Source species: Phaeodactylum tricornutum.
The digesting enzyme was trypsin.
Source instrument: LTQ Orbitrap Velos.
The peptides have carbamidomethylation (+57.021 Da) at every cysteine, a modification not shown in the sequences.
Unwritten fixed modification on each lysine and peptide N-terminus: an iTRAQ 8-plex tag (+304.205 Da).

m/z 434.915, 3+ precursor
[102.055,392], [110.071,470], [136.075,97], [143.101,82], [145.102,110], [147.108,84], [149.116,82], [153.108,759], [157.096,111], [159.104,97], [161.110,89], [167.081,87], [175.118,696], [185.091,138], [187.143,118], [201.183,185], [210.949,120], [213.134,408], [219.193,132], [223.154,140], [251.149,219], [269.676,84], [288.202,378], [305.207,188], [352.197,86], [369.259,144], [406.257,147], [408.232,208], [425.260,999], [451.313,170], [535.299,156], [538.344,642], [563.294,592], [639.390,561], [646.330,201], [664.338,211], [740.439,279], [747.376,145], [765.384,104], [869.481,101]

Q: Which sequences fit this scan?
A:
1) EETTLHIR, probability 99%

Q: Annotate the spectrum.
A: 102.055 (imm E) | 110.071 (imm H) | 175.118 (y1) | 213.134 (y3++) | 223.154 (internal-LH-CO) | 251.149 (internal-LH) | 269.676 (y4++) | 288.202 (y2) | 352.197 (internal-TLH) | 406.257 (a1) | 408.232 (y3-NH3) | 425.260 (y3) | 535.299 (a2) | 538.344 (y4) | 563.294 (b2) | 639.390 (y5) | 646.330 (b3-H2O) | 664.338 (b3) | 740.439 (y6) | 747.376 (b4-H2O) | 765.384 (b4) | 869.481 (y7)